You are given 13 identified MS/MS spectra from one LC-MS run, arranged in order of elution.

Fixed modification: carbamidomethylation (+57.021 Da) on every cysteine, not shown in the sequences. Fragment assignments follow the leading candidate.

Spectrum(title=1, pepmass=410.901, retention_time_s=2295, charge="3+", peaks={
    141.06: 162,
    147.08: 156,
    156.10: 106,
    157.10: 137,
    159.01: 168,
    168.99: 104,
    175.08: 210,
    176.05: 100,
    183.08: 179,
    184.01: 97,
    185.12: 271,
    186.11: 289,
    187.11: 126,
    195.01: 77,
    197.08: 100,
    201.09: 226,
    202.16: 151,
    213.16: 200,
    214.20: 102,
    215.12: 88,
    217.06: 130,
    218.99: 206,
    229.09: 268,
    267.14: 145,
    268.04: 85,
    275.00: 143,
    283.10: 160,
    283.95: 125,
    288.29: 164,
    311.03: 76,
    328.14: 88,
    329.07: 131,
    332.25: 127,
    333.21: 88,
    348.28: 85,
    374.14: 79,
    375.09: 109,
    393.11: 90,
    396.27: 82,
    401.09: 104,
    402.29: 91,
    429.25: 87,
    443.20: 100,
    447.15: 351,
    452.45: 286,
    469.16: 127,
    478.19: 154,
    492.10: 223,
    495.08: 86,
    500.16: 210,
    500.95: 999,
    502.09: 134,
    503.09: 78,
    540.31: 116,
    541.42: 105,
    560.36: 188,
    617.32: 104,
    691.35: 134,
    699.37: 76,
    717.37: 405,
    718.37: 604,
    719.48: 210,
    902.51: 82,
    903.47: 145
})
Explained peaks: y1 147.08, a2 185.12, b2-H2O 195.01, b2 213.16, y2 275.00, y3 332.25, y4-H2O 429.25, y4 447.15, y9-H2O(2+) 500.95, b5 540.31, y5 560.36, y6 691.35
Peptide: LVNNVMLDGKK
Confidence: confident, 99%

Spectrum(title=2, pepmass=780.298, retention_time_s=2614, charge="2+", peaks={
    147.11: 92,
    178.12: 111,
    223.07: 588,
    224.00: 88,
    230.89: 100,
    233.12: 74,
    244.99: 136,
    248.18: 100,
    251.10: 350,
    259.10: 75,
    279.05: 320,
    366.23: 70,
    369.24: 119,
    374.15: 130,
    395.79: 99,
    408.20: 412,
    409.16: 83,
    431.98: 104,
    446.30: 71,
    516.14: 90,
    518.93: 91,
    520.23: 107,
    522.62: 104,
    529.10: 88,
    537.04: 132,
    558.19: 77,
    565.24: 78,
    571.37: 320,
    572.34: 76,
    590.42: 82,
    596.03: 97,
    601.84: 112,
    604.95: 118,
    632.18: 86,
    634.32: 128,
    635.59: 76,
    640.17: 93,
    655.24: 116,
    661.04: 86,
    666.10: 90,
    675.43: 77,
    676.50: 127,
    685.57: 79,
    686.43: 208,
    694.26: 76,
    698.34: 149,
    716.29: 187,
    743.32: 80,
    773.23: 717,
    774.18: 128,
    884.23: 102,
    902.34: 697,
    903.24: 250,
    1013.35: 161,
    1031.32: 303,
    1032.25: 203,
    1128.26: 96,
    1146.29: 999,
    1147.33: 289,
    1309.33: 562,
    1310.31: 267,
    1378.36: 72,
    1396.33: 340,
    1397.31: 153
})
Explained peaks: y1 147.11, a2 223.07, b2-H2O 233.12, y2 248.18, b2 251.10, y3 408.20, y3+i 409.16, y8(2+) 516.14, b4 529.10, y4 571.37, y4+i 572.34, b5-H2O 640.17, y10(2+) 655.24, y5 686.43, y6 773.23, y6+i 774.18, y7-H2O 884.23, y7 902.34, y7+i 903.24, y8-H2O 1013.35, y8 1031.32, y8+i 1032.25, y9 1146.29, y9+i 1147.33, y10 1309.33, y10+i 1310.31, y11-H2O 1378.36, y11 1396.33, y11+i 1397.31
Peptide: YSYDEESDYCTK
Confidence: confident, 99%

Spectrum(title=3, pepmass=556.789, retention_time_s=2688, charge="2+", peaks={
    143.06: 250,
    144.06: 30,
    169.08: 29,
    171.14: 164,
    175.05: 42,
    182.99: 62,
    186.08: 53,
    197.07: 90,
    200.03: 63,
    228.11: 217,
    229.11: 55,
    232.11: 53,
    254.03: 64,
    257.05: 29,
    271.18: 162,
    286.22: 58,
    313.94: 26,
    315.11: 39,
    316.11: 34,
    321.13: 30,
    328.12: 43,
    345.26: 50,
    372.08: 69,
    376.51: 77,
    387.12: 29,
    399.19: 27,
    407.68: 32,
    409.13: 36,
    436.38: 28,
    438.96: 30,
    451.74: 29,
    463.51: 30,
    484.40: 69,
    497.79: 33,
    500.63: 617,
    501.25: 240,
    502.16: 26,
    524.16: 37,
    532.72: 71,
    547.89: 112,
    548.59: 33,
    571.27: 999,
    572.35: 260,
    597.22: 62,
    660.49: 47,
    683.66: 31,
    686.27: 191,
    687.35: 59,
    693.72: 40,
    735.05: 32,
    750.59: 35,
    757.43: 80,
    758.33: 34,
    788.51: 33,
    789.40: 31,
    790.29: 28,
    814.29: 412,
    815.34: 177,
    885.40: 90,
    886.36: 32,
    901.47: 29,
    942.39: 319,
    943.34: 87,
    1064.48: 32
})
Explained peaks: a2 143.06, b2 171.14, y1 175.05, a3 200.03, b3 228.11, y2 232.11, a4 271.18, y3 345.26, y8(2+) 407.68, b6-H2O 409.13, b7-H2O 524.16, precursor-H2O(2+) 547.89, y5 571.27, y5+i 572.35, y6 686.27, y6+i 687.35, y7 757.43, y7+i 758.33, y8 814.29, y8+i 815.34, y9 885.40, y9+i 886.36, y10 942.39, y10+i 943.34
Peptide: GLGAGADPEIGR
Confidence: confident, 99%

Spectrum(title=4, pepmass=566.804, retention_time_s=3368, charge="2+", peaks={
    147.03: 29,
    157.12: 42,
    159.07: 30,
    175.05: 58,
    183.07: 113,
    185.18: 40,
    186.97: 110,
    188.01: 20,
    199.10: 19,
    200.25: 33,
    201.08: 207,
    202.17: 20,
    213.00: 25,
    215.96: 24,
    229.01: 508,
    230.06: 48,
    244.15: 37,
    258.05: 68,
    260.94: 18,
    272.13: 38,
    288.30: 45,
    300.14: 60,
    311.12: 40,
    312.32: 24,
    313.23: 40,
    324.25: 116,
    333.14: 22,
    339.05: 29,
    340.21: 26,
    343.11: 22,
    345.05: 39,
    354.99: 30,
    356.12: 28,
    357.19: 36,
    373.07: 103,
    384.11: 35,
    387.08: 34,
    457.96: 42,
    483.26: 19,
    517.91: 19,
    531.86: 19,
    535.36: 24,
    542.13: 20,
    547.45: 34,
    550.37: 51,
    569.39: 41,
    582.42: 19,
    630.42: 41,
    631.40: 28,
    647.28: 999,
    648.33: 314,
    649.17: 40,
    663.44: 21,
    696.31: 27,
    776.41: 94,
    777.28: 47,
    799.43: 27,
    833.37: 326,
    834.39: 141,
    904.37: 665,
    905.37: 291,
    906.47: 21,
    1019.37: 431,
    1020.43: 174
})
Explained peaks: y1-H2O 157.12, y1 175.05, a2 201.08, b2 229.01, a3 272.13, b3 300.14, y5(2+) 324.25, b4-H2O 339.05, b4 357.19, y3 387.08, y4 550.37, y5 647.28, y5+i 648.33, y6 776.41, y6+i 777.28, y7 833.37, y7+i 834.39, y8 904.37, y8+i 905.37, y9 1019.37, y9+i 1020.43
Peptide: IDAGEPYVIR
Confidence: confident, 99%

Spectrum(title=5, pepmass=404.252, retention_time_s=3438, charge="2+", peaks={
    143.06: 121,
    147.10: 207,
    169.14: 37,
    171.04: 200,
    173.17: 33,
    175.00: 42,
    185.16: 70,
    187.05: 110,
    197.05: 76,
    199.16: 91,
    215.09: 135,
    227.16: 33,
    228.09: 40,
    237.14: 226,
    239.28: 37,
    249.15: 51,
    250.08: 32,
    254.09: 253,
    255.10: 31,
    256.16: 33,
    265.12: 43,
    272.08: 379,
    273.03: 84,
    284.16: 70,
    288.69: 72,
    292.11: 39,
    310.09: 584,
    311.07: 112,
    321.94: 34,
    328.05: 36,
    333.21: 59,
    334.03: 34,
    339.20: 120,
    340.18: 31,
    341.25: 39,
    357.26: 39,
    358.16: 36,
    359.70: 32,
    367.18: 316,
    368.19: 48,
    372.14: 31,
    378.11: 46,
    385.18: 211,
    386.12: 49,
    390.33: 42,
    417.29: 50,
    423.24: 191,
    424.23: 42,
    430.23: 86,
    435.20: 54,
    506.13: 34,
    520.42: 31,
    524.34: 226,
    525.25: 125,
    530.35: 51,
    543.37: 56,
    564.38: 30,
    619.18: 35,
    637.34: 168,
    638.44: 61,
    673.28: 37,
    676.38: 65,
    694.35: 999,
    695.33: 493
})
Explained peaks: a2 143.06, y1 147.10, b2 171.04, a3 256.16, b3 284.16, y2-H2O 292.11, y2 310.09, b4-H2O 367.18, b4-H2O+i 368.19, b4 385.18, b4+i 386.12, y3 423.24, y3+i 424.23, y4 524.34, y5 637.34, y5+i 638.44, y6-H2O 676.38, y6 694.35, y6+i 695.33
Peptide: IGLTLYK
Confidence: confident, 99%

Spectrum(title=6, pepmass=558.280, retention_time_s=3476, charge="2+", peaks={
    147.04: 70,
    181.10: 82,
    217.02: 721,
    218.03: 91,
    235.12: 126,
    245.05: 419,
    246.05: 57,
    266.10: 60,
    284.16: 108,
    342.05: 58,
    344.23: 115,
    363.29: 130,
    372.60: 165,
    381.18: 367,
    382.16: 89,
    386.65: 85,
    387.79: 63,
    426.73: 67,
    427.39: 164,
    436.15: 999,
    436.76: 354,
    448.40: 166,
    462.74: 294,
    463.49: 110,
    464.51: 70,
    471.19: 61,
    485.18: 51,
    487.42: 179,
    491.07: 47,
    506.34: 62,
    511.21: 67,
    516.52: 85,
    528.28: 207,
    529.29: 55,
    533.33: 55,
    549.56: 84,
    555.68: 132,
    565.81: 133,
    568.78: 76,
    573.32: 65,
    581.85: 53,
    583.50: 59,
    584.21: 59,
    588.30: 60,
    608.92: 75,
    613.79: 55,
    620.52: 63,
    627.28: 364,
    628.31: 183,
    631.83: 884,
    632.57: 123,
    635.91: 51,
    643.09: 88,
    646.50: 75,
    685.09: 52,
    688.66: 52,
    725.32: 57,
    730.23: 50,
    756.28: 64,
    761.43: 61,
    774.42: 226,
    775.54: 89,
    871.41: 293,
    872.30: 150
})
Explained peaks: y1 147.04, a2 217.02, b2 245.05, y2-H2O 266.10, y2 284.16, b3 342.05, y3-H2O 363.29, y3 381.18, y3+i 382.16, y7(2+) 436.15, b4-H2O 471.19, y4-NH3 511.21, y4 528.28, y4+i 529.29, precursor-H2O(2+) 549.56, b5 588.30, y5 627.28, y5+i 628.31, y6 774.42, y6+i 775.54, y7 871.41, y7+i 872.30
Peptide: DEPFVFPHK
Confidence: confident, 99%

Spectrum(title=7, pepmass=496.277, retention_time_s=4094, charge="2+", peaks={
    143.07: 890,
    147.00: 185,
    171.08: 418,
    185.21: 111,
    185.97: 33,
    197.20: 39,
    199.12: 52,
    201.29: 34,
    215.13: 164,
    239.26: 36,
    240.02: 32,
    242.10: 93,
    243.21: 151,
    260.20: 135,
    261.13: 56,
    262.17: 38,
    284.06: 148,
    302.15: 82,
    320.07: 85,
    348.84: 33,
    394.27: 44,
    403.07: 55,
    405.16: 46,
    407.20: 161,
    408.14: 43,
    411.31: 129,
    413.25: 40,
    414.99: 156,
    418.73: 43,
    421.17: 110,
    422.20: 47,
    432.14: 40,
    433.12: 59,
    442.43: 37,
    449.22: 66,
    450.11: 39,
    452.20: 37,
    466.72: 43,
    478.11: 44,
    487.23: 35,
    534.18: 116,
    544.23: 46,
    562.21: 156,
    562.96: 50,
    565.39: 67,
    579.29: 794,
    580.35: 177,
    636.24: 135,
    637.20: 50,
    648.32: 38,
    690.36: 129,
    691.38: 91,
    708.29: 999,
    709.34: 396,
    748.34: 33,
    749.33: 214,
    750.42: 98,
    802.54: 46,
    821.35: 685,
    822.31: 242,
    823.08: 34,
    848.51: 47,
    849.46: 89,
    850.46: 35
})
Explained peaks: a2 143.07, y1 147.00, b2 171.08, y2-H2O 242.10, y2-NH3 243.21, y2 260.20, b3 284.06, y3 407.20, y3+i 408.14, y7(2+) 411.31, b4 413.25, b5-H2O 452.20, precursor-H2O(2+) 487.23, y5-NH3 562.21, y5 579.29, y5+i 580.35, y6-H2O 690.36, y6 708.29, y6+i 709.34, y7 821.35, y7+i 822.31
Peptide: GLIEGDFIK
Confidence: confident, 99%

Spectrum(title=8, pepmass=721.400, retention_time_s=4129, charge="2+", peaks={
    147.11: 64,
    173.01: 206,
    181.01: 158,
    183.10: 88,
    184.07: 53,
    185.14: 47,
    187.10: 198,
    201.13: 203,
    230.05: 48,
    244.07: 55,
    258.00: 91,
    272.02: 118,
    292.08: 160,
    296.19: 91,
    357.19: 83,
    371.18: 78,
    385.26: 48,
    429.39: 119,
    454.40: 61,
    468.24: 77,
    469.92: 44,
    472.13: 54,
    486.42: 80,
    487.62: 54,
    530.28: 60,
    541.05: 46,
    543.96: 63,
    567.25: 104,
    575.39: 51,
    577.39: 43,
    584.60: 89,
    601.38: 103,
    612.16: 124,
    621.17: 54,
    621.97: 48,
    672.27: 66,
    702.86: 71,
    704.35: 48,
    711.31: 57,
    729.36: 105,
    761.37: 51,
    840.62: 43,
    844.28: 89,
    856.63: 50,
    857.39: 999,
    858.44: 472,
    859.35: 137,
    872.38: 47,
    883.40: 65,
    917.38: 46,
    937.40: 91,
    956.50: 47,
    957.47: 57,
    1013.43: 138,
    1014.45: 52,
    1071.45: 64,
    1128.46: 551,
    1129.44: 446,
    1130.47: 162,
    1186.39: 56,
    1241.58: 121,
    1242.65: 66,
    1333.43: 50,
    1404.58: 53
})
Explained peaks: y1 147.11, a2 173.01, b2-H2O 183.10, b2 201.13, b3-H2O 296.19, y8(2+) or b4 429.39, b5-H2O 468.24, b5 486.42, b6-H2O 567.25, y5 575.39, y8 857.39, y8+i 858.44, y9 956.50, y10 1013.43, y10+i 1014.45, y11 1128.46, y11+i 1129.44, y12 1241.58, y12+i 1242.65
Peptide: VTIDGVPANLTDVK
Confidence: confident, 99%

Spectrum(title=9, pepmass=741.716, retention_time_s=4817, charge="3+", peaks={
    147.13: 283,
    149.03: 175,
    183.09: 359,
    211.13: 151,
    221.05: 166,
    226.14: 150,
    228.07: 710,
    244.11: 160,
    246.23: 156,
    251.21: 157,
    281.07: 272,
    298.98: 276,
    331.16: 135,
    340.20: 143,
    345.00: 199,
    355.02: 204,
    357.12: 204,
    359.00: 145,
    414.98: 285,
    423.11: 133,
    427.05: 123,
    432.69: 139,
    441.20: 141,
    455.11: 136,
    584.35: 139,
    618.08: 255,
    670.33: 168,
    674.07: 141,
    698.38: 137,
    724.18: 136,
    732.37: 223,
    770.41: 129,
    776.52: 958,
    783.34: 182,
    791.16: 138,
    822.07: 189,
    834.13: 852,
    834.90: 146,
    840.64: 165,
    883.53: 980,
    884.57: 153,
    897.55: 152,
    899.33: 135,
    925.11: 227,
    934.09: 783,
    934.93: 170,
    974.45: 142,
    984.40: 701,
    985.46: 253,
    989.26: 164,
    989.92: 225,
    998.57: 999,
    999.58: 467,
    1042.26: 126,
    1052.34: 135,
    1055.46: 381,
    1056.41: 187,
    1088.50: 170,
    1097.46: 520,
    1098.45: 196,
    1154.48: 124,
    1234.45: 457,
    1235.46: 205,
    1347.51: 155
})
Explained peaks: y1 147.13, b2-NH3 211.13, b2 228.07, y2 246.23, b3 357.12, b4-NH3 441.20, y11(2+) 618.08, y6 670.33, y14(2+) 776.52, y7 783.34, y15(2+) 834.13, y16(2+) 883.53, y8 897.55, y17-H2O(2+) 925.11, y17(2+) 934.09, y9 984.40, y9+i 985.46, y18(2+) 998.57, y19(2+) 1055.46, y10 1097.46, y10+i 1098.45, y11 1234.45, y11+i 1235.46, y12 1347.51
Peptide: LNETVDGFIHISNLSSSYVK
Confidence: confident, 99%

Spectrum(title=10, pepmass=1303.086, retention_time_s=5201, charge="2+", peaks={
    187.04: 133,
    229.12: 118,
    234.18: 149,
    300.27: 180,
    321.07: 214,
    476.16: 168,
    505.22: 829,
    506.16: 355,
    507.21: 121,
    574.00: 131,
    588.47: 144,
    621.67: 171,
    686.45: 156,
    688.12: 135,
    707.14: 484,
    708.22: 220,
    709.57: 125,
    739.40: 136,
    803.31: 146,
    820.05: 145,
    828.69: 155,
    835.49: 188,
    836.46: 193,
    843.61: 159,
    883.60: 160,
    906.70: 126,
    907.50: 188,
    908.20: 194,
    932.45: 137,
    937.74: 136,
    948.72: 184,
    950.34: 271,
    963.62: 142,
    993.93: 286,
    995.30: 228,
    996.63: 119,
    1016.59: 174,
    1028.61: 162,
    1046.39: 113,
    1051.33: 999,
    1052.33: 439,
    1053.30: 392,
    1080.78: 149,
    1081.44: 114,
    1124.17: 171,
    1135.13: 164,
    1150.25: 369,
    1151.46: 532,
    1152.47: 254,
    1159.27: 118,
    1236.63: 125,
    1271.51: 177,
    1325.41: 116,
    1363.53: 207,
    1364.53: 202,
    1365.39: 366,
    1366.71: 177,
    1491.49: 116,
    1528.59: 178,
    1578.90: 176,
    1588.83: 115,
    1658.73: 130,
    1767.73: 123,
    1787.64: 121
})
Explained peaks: b2 229.12, y2 234.18, y3 321.07, y5 505.22, y5+i 506.16, y7 or b6 707.14, b7 or y16-H2O(2+) 820.05, y16(2+) 828.69, y8 836.46, y9 907.50, y11 1051.33, y11+i 1052.33, y12 1150.25, y17-H2O 1767.73
Peptide: LDYEGEIEEYTIVGSAESDPSSSK
Confidence: confident, 99%

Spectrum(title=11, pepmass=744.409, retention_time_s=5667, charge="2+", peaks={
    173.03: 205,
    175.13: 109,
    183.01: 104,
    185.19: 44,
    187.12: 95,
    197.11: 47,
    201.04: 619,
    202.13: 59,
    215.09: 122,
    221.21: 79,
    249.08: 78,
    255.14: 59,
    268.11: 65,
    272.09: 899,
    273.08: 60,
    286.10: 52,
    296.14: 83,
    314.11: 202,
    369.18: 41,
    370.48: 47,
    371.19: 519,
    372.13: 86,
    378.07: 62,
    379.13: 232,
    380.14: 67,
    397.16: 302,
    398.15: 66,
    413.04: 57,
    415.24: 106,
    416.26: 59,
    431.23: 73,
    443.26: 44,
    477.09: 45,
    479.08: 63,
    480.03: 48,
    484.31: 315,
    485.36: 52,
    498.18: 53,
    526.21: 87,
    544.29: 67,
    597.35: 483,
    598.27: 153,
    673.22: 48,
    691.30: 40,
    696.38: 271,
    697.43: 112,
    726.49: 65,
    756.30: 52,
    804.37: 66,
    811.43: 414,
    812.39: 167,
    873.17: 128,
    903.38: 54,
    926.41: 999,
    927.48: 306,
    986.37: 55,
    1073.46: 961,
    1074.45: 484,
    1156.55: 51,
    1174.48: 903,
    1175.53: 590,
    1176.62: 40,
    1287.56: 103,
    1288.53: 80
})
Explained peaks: a2 173.03, y1 175.13, b2-H2O 183.01, b2 201.04, y2-NH3 255.14, y2 272.09, a3 286.10, b3-H2O 296.14, b3 314.11, y3 371.19, y3+i 372.13, b4-H2O 397.16, b4 415.24, y4 484.31, y4+i 485.36, b5-H2O 544.29, y5 597.35, y5+i 598.27, y6 696.38, y6+i 697.43, y7 811.43, y7+i 812.39, y8 926.41, y8+i 927.48, b9-H2O 986.37, y9 1073.46, y9+i 1074.45, y10-H2O 1156.55, y10 1174.48, y10+i 1175.53, y11 1287.56, y11+i 1288.53
Peptide: EALTFDDVLLVPR
Confidence: confident, 99%

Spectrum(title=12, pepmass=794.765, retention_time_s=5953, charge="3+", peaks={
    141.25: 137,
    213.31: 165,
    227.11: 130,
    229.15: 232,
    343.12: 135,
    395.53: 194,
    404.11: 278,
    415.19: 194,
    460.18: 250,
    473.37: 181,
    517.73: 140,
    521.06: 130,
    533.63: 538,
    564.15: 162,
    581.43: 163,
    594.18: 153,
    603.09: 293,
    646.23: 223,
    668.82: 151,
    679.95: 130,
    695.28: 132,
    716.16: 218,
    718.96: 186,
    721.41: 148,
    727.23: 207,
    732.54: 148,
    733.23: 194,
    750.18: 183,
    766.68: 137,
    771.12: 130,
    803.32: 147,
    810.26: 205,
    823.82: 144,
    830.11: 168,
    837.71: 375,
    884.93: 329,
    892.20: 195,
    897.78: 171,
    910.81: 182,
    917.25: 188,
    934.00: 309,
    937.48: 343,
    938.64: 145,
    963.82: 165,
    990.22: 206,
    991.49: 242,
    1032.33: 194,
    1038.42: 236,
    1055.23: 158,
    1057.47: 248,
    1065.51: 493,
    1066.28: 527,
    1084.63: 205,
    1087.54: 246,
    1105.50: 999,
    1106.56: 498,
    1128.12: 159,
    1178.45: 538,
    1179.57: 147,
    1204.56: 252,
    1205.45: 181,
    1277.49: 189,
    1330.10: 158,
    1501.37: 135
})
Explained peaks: y4 404.11, b5-H2O 564.15, y12(2+) 603.09, y6 646.23, b6 695.28, y7 733.23, b8 937.48, b8+i 938.64, b18(2+) 990.22, b9 1065.51, y11 1105.50, y11+i 1106.56, b10 1178.45, b10+i 1179.57, y12 1204.56, y12+i 1205.45, b11 1277.49
Peptide: ETTLHLLEQIVDGSISLESLGK
Confidence: confident, 99%

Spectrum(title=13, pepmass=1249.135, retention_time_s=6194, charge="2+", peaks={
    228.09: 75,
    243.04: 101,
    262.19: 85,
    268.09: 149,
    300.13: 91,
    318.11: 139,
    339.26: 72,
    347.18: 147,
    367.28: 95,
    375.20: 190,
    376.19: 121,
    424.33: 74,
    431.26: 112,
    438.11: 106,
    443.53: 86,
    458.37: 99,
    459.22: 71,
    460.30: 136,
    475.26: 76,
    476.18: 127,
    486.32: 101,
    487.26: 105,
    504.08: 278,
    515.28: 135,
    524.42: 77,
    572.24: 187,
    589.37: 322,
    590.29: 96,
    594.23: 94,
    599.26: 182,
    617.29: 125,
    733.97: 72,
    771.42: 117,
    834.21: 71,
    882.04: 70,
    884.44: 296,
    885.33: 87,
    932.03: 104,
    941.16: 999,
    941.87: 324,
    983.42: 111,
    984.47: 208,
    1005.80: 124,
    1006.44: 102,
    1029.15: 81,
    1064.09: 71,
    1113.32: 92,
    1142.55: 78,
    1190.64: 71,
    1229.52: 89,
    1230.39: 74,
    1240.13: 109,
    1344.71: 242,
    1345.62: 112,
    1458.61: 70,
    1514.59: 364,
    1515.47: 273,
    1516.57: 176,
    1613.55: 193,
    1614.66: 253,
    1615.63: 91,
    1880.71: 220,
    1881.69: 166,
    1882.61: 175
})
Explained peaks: b3 228.09, y3-NH3 300.13, a4 347.18, b4 375.20, y4 431.26, a5 460.30, a6 589.37, y5 594.23, b6-H2O 599.26, b6 617.29, b8 771.42, b9 884.44, b9+i 885.33, y18-H2O(2+) 932.03, y18(2+) 941.16, b10 983.42, y19(2+) 1005.80, y10 1142.55, y11 1229.52, y11+i 1230.39, precursor-H2O(2+) 1240.13, y12 1344.71, y12+i 1345.62, y14 1514.59, y14+i 1515.47, y15 1613.55, y18 1880.71, y18+i 1881.69
Peptide: GIGFLEPGIVGLDSNEFSAYNVAK
Confidence: confident, 99%

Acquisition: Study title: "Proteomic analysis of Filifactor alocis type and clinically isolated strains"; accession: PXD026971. Source species: Filifactor alocis. The study compares the whole proteomes of a Filifactor alocis reference strain and nine clinical oral isolates by label-free quantification, in triplicate cultures per strain. Strains carrying the RTX toxin gene ftxA are compared with strains lacking it. Recorded for this sample: material: cells; medium: fastidious anaerobe agar; time: 3 days; extract: tryptic digest (PreOmics iST). The peptides result from digestion with trypsin. Spectra were recorded on Orbitrap Fusion using HCD fragmentation. MS2 resolution: low (0.5 m/z tolerance).